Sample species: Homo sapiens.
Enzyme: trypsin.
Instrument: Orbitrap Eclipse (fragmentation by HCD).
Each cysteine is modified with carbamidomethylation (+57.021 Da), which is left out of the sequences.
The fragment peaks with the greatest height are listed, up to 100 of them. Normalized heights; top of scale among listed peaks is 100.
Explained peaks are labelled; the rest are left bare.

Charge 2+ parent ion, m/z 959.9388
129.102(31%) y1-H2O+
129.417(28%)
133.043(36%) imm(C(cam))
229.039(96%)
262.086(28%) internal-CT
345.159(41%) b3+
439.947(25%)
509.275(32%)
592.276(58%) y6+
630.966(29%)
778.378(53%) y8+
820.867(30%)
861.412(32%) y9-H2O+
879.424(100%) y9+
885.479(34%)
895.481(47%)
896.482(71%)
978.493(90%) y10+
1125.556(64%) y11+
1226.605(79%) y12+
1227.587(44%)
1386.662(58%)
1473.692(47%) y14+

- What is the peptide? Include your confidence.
  1. LACTSCTFVTSVGDAMAK: 99%

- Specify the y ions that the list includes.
  y6, y8, y9, y10, y11, y12 and y14.

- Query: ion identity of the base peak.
  Peak at m/z 879.424, assigned y9+: the last 9 residues (TSVGDAMAK), charge 1+.

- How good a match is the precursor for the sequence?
  Calc. m/z 959.9390, error -0.2 ppm.

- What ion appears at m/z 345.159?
  That peak, m/z 345.159, is b3+: the first 3 residues (LAC), charge 1+.